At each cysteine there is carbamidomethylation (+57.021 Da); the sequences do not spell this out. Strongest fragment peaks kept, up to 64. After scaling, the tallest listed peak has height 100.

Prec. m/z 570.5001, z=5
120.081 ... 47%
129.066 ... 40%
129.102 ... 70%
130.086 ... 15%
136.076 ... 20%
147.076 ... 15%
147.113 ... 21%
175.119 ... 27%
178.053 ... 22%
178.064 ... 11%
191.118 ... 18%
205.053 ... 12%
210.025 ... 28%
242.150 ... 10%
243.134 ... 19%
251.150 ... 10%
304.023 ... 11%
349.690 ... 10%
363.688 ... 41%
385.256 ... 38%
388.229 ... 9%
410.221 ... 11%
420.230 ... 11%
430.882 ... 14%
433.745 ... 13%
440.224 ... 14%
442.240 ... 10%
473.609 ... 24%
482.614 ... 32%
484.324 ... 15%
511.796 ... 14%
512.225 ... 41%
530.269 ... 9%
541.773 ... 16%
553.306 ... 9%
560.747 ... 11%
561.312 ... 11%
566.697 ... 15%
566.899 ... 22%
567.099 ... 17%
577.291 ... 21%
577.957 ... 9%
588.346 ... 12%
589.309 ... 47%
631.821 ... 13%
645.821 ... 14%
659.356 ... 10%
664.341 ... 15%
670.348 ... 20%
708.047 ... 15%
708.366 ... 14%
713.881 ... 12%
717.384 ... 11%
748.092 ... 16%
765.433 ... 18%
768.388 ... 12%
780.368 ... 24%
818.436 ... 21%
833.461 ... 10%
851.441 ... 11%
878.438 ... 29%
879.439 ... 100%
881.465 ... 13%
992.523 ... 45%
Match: RSPTFHLGDAAHLQAEIHTGSHVPLR selected as M+1
Conf.: moderate, 65%
Other possibilities: RSPTFHLGDAAHLQ[Deamidated]AEIHTGSHVPLR (very weak, 20%); something else (very weak, 15%)
Deamidation and a 13C precursor both add about 1 Da.
Ion assignments for the leading candidate:
120.081: immonium F
175.119: y1
242.150: int(LQ)
243.134: int(EI)
251.150: int(HL)
363.688: b6++
385.256: y3
420.230: b7++
430.882: b12+++
433.745: y8++
440.224: b8-NH3++
442.240: b4
484.324: y4
541.773: b10++
561.312: a5
566.697: precursor-H2O^5
566.899: precursor-NH3^5
567.099: precursor-NH3^5 isotope
577.291: b11++
577.957: b16+++
589.309: b5
645.821: b12++
670.348: y19+++
708.047: y20+++
713.881: y13-H2O++
765.433: y7
879.439: b8-NH3

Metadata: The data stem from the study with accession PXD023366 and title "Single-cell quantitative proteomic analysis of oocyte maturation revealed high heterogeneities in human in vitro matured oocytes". The analysed material came from Homo sapiens. Recorded for this sample: material: oocyte (single cell); time: metaphase II; treatment: in vivo maturation. Digested with trypsin. Instrument: Q Exactive HF; fragmentation: HCD.